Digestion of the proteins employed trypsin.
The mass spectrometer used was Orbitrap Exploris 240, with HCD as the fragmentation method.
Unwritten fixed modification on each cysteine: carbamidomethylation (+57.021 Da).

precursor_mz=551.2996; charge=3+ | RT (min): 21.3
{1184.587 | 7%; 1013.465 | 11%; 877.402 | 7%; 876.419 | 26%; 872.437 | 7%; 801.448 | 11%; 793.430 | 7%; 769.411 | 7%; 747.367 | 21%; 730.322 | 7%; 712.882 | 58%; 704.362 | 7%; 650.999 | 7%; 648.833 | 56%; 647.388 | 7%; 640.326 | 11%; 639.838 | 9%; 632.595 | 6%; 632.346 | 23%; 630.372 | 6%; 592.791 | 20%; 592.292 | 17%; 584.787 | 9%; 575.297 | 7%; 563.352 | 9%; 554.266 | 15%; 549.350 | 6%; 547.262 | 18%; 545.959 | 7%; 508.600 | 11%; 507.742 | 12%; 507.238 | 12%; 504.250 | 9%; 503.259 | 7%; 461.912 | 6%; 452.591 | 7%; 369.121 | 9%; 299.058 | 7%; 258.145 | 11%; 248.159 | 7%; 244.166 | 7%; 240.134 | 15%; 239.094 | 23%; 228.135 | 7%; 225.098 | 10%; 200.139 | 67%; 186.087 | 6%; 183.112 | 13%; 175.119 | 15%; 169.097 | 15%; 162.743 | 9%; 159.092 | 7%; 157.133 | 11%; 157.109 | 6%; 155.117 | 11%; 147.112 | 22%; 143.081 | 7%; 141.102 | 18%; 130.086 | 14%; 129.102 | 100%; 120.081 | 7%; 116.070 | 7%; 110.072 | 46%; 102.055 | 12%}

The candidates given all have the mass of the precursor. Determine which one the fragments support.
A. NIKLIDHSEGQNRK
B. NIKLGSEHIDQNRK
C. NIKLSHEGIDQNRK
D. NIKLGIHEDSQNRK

Choice D (NIKLGIHEDSQNRK).

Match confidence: 0.99
Peaks accounted for: 147.112 = y1, 632.346 = y5, 747.367 = y6, 876.419 = y7, 1013.465 = y8, 507.238 = y8 2+, 592.292 = y10 2+, 648.833 = y11 2+, 712.882 = y12 2+, 769.411 = y13 2+, 228.135 = b2, 129.102 = y1-H2O, 130.086 = y1-NH3, 639.838 = y11-H2O 2+, 640.326 = y11-NH3 2+, 704.362 = y12-NH3 2+, 200.139 = a2, 102.055 = imm E, 110.072 = imm H, 507.742 = y8 2+ M+1, 592.791 = y10 2+ M+1